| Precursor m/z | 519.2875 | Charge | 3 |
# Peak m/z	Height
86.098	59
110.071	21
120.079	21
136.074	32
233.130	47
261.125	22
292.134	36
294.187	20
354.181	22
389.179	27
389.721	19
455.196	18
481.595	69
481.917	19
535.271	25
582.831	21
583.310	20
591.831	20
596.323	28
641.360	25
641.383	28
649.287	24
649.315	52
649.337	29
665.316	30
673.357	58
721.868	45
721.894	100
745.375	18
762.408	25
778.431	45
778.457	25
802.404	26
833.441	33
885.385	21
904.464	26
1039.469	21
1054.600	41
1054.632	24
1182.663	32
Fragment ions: 294.187 [y2], 641.360 [y5], 778.431 [y6], 389.721 [y6++], 1054.600 [y8], 1182.663 [y9], 591.831 [y9++], 673.357 [y10++], 721.868 [y11++], 481.595 [y11+++], 665.316 [b5], 583.310 [y9-NH3++], 455.196 [int. YQY], 86.098 [Imm-L/I], 110.071 [Imm-H], 120.079 [Imm-F], 136.074 [Imm-Y]
Ranking:
1. LPYQYLHYALFK, firm, 99%
PTMs: none
Formula: C79H110N16O17
Share of listed intensity explained: 45%
Bonds covered: 8 of 11
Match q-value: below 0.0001
Protein's organism: Homo sapiens

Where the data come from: The sample originates from Homo sapiens. Digestion: trypsin. The instrument was TripleTOF 5600.